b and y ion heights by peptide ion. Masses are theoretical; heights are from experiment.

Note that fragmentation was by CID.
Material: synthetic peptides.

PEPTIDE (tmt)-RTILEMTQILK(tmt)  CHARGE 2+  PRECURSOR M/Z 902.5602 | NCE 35
376.276	100	y1
386.271	9	b1
416.279	1	y5^2+
421.768	3	b5^2+
487.319	8	b2
489.360	36	y2
537.813	3	b7^2+
546.320	12	y7^2+
600.403	7	b3
601.842	18	b8^2+
602.444	36	y3
658.384	16	b9^2+
659.404	25	y9^2+
709.928	4	y10^2+
713.487	12	b4
714.926	20	b10^2+
730.502	13	y4
831.550	26	y5
842.530	49	b5
962.591	30	y6
973.570	9	b6
1074.618	8	b7
1091.633	9	y7
1202.677	16	b8
1204.717	11	y8
1315.760	22	b9
1317.801	4	y9
1418.849	13	y10
1428.845	34	b10

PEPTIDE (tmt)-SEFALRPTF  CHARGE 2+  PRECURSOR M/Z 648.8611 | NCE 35
267.134	4	y2
317.202	8	b1
364.187	17	y3
446.245	26	b2
467.271	100	b6^2+
515.798	4	b7^2+
520.288	8	y4
566.322	51	b8^2+
593.313	19	b3
633.372	13	y5
664.350	38	b4
704.409	11	y6
777.434	32	b5
851.477	30	y7
933.536	9	b6
980.520	11	y8

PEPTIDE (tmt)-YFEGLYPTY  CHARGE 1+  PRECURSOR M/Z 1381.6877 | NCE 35
540.302	4	b2
669.345	11	b3
726.366	16	b4
839.450	55	b5
1002.513	100	b6
1099.566	2	b7
1200.614	12	b8

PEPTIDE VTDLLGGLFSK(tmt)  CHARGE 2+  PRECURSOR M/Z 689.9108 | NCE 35
316.150	1	b3
376.276	9	y1
429.234	2	b4
463.308	11	y2
542.318	5	b5
599.340	3	b6
610.376	16	y3
640.377	100	y10^2+
656.361	5	b7
723.460	2	y4
769.445	8	b8
780.482	4	y5
837.503	13	y6
916.514	5	b9
950.587	3	y7
1003.546	3	b10

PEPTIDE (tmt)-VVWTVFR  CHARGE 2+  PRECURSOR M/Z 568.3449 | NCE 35
175.119	27	y1
329.239	55	b1
421.256	9	y3
428.307	45	b2
522.303	27	y4
614.386	27	b3
708.383	55	y5
715.434	55	b4
807.451	100	y6
814.502	82	b5
961.571	45	b6